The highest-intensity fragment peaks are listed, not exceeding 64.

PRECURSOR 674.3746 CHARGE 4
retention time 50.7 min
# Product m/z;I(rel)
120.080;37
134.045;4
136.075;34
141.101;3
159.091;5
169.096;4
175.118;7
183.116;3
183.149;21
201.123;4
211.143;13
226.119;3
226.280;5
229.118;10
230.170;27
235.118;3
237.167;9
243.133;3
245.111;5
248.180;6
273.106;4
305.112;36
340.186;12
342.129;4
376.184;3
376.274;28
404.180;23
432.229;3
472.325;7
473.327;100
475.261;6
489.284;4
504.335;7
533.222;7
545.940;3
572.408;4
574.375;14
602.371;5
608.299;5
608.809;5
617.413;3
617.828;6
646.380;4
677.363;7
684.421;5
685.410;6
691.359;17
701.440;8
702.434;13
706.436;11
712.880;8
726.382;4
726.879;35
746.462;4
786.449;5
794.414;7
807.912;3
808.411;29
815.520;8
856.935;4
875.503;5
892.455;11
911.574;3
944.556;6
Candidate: [+229.1629]-SN[+0.9840]C[+57.0215]K[+229.1629]PSTFAYPAPLEVPK[+229.1629] - very likely, 95%
Modified residues: a TMT 6/10/11-plex tag on the N-terminus, deamidation on N2, carbamidomethylation on C3, a TMT 6/10/11-plex tag on K4 and a TMT 6/10/11-plex tag on K18; Formula: C115[13C]12H199N24[15N]3O34S; Explained intensity: 61%; Bonds covered: 11 of 17; Taxon: Homo sapiens; Neutral mass: 2693.469 Da; Residues whose order the peaks leave open: S1-N2, C3-K4, P5-T7, P13-L14, E15-V16
Ions assigned: y1 +K[+229.1629] 376.274 | y2 +P 473.327 | y2^2 237.167 | y4 +EV 701.440 | y6 +PL 911.574 | b2 +[+229.1629]-SN[+0.9840] 432.229 | b4^2 +C[+57.0215]K[+229.1629] 475.261 | b7^2 +PST 617.828 | b8^2 +F 691.359 | b9^2 +A 726.879 | b10^2 +Y 808.411 | b11^2 +P 856.935 | b12^2 +A 892.455 | internal PA-CO 141.101 | internal PA 169.096 | internal PL-CO 183.149 | internal EV-CO 201.123 | internal PL 211.143 | internal EV 229.118 | internal LE 243.133 | internal PLE 340.186 | immonium F 120.080 | immonium Y 136.075 | whole tag 230.170

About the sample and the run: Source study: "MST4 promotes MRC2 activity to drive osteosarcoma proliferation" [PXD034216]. The sample was taken from Homo sapiens. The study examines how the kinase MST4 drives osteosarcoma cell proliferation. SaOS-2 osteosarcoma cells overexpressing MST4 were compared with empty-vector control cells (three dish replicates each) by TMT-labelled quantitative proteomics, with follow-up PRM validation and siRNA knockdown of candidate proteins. Conditions of this sample: strain: SaOS-2; material: osteosarcoma cells; tmt mix: MST4 overexpression and empty vector control, three replicates each. Digestion was done with trypsin. The measurements used Orbitrap Fusion as the mass spectrometer and HCD for fragmentation.